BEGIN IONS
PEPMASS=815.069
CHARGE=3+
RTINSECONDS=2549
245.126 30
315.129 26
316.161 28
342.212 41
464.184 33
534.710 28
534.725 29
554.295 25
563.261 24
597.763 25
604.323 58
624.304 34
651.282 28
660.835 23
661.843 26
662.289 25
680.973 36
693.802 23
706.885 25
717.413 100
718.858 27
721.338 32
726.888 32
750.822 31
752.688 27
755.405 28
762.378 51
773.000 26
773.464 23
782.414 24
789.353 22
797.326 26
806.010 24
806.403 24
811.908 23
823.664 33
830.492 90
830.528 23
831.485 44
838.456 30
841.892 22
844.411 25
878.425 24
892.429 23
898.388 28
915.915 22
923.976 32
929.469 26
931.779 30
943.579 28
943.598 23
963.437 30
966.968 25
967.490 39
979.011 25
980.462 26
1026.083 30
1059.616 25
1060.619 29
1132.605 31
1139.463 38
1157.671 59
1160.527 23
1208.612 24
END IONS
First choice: SNPLHC(cam)AC(cam)GAAFVDLLLEVQTK
Posterior probability: 90%
Modified residues: carbamidomethylation on C6 and carbamidomethylation on C8 | Calculated mass: 2442.2036 Da | Intensity explained: 22% | Taxon: Mus musculus | Residues the ladder does not order: S1-A10, V13-D14, E18-K22
Explained peaks:
534.725  b10²⁺
604.323  y5
717.413  y6
750.822  b14²⁺
830.492  y7
943.579  y8
1139.463  b11
1157.671  y10

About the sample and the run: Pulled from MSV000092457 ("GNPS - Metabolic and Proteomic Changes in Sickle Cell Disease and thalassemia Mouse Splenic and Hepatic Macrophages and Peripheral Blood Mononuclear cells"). Sample origin: Mus musculus. Conditions of this sample: material: spleen macrophages; health: beta-thalassemia; genotype: Hbbth3/+ (heterozygous beta1/beta2 globin deletion). Digestion: trypsin. These spectra were measured on timsTOF Pro 2.